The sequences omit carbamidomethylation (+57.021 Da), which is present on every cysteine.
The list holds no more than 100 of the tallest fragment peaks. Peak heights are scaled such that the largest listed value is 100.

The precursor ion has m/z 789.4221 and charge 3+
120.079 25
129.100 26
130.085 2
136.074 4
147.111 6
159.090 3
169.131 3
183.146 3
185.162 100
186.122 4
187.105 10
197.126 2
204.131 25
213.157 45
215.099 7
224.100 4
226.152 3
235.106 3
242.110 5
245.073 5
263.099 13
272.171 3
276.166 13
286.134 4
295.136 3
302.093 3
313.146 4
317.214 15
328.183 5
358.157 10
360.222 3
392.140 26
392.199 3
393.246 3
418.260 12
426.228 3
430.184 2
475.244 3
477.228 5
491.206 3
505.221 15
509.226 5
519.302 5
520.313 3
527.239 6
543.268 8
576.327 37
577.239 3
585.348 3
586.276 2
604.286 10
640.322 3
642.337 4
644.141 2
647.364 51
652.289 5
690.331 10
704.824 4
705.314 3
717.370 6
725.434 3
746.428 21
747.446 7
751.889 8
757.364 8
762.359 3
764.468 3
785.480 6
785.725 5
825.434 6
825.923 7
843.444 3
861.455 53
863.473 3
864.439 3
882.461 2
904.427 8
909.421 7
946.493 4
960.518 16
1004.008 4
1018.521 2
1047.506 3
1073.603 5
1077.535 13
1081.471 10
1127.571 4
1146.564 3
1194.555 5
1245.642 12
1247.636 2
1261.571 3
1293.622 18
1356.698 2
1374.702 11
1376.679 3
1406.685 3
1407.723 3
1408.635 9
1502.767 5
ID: LVFDEIFKEGDLVDVAGTTIGK [0.99]
Modifications: none; Molecular formula: C108H172N24O35; Mass error: +1.2 ppm; Cleavages seen: 19 of 21; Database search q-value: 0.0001; Precursor neutral mass: 2365.244 Da; Residues whose order the peaks leave open: L1-V2, G10-D11
Fragment annotation: 120.079 is Imm-F | 129.100 is y1-H2O+ | 130.085 is y1-NH3+ | 147.111 is y1+ | 185.162 is a2+ | 186.122 is y2-H2O+ | 187.105 is y2-NH3+ | 204.131 is y2+ | 213.157 is b2+ | 215.099 is int VD | 235.106 is int FD-CO | 245.073 is int DE | 263.099 is int FD | 276.166 is int FK | 286.134 is int GDL | 302.093 is int EGD | 317.214 is y3+ | 328.183 is int DLV | 358.157 is int DEI | 360.222 is b3+ | 392.140 is int FDE | 418.260 is y4+ | 430.184 is int KEGD | 475.244 is b4+ | 491.206 is int VFDE | 505.221 is int FDEI | 519.302 is y5+ | 576.327 is y6+ | 586.276 is b5-H2O+ | 604.286 is b5+ | 647.364 is y7+ | 717.370 is b6+ | 746.428 is y8+ | 751.889 is y15++ | 825.434 is y16++ | 843.444 is y9-H2O+ | 861.455 is y9+ | 864.439 is b7+ | 946.493 is y18++ | 960.518 is y10+ | 1004.008 is y19++ | 1073.603 is y11+ | 1077.535 is y20++ | 1245.642 is y13+ | 1293.622 is b11+ | 1374.702 is y14+ | 1406.685 is b12+

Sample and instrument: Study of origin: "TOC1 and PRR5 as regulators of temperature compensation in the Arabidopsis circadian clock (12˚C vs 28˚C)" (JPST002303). Species sampled: Arabidopsis thaliana. Protease used: trypsin. Setup: Orbitrap Exploris 480, HCD.